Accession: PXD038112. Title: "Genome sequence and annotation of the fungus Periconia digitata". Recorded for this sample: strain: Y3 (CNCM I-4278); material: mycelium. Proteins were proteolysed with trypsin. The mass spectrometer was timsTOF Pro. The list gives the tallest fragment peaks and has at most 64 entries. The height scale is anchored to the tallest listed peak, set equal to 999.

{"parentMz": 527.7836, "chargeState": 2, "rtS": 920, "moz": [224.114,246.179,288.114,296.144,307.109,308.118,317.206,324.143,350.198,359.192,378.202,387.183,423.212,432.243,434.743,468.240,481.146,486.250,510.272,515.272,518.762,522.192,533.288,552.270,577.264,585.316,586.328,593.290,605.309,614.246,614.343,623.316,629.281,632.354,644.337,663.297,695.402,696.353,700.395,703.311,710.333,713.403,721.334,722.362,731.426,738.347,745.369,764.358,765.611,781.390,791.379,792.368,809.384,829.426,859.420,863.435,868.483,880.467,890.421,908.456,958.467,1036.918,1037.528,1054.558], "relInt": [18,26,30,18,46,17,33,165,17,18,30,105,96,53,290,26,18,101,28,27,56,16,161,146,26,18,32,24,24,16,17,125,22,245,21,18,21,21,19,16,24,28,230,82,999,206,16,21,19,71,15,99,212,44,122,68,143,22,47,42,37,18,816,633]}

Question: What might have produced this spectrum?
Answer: WHVVTDAVK, very strong, 99%

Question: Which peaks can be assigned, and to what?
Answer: 246.179 y2+; 432.243 y4+; 533.288 y5+; 632.354 y6+; 731.426 y7+; 868.483 y8+; 434.743 y8++; 324.143 b2+; 423.212 b3+; 623.316 b5+; 738.347 b6+; 809.384 b7+; 908.456 b8+; 515.272 y5-H2O+; 614.343 y6-H2O+; 713.403 y7-H2O+; 605.309 b5-H2O+; 791.379 b7-H2O+; 296.144 a2+; 781.390 a7+; 1054.558 precursor+; 288.114 int. TDA; 387.183 int. VTDA

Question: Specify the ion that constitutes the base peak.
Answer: The peak at m/z 731.426 is y7+: the last 7 residues (VVTDAVK), charge 1+.

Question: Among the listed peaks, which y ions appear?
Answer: y2, y4, y5, y6, y7 and y8.